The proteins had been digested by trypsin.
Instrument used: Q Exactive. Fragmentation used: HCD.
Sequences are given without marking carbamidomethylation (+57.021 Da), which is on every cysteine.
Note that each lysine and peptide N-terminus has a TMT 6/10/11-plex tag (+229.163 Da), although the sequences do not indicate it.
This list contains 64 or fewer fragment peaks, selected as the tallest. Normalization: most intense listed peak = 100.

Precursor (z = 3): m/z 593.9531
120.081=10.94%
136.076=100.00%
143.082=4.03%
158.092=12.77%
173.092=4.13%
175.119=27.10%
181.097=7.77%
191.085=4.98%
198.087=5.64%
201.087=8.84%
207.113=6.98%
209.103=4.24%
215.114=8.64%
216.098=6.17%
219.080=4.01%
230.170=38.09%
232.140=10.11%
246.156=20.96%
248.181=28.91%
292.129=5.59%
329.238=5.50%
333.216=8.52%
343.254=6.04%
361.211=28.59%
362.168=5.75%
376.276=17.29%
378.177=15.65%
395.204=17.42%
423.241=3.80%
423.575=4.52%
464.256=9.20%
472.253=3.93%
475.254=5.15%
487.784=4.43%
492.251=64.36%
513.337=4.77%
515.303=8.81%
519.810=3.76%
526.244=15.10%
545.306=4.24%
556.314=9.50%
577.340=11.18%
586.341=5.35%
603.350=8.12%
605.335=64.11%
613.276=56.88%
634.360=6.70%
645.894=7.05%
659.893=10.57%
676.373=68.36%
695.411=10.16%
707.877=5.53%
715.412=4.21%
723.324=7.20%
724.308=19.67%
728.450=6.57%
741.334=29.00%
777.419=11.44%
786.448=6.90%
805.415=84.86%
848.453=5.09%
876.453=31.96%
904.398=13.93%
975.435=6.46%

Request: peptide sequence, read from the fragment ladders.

The precursor's neutral mass is 1778.837 Da, given m/z 593.9531 and charge 3+.

y-ion ladder, read starting at the C-terminus, from H2O plus a proton (19.018):
y1 175.119: +156.101 = R
y2 232.140: +57.021 = G
y3 395.204: +163.064 = Y
y4 526.244: +131.040 = M
y5 613.276: +87.032 = S
y6 741.334: +128.058 = Q
y7 904.398: +163.064 = Y
y8 975.435: +71.037 = A
Gap from the last y ion to MH+: 804.41 = a gap of unknown composition

b series, reading in from the N-terminus, initial value a proton (1.007):
b1 361.211: +360.204 = M with the terminal +229.16
b2 492.251: +131.040 = M
b3 605.335: +113.084 = L/I
b4 676.373: +71.038 = A
b5 805.415: +129.042 = E
b6 876.453: +71.038 = A

Sequence matched: MMIAEAYQSMYGR (theoretical mass 1778.836 Da). The ladders do not distinguish L from I.

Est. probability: 99%
Fragment matches: 175.119 [y1], 232.140 [y2], 395.204 [y3], 526.244 [y4], 613.276 [y5], 741.334 [y6], 904.398 [y7], 975.435 [y8], 361.211 [b1], 492.251 [b2], 605.335 [b3], 676.373 [b4], 805.415 [b5], 876.453 [b6], 158.092 [y1-NH3], 215.114 [y2-NH3], 378.177 [y3-NH3], 723.324 [y6-H2O], 724.308 [y6-NH3], 362.168 [y6-H2O++], 333.216 [a1], 464.256 [a2], 577.340 [a3], 777.419 [a5], 848.453 [a6], 173.092 [internal-AE-CO], 191.085 [internal-SM-CO], 198.087 [internal-QS-H2O], 201.087 [internal-AE], 216.098 [internal-QS], 219.080 [internal-SM], 292.129 [internal-YQ], 136.076 [imm(Y)], 230.170 [intact tag]